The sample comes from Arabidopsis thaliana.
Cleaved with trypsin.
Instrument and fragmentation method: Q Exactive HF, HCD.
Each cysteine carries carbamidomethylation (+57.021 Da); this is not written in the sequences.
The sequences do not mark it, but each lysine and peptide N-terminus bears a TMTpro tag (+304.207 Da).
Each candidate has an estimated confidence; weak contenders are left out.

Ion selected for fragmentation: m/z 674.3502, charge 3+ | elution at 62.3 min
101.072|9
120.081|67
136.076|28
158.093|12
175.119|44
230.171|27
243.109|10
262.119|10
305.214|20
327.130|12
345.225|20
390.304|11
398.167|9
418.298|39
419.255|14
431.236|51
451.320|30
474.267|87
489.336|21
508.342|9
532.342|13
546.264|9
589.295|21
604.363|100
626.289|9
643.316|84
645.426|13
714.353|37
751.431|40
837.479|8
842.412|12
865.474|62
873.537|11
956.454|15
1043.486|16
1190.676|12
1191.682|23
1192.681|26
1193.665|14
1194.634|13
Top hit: IADFNLSNQAPDNAAR 99%
PTMs: only the fixed ones; Elemental formula: C80[13C]7H138N24[15N]2O29; Theoretical neutral mass: 2020.0299 Da; Explained intensity: 66%; Bond coverage: 13 of 15; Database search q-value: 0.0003; Order taken from the database: N13-A15
Peak assignments:
101.072 → Imm-Q
120.081 → Imm-F
158.093 → y1-NH3
175.119 → y1
243.109 → NQ internal
262.119 → FN internal
305.214 → intact tag
327.130 → PDN internal
390.304 → a1
398.167 → APDN internal
418.298 → b1
431.236 → y4
489.336 → b2
546.264 → y5
604.363 → b3
626.289 → y6-NH3
643.316 → y6
714.353 → y7
751.431 → b4
837.479 → a5
842.412 → y8
865.474 → b5
956.454 → y9
1043.486 → y10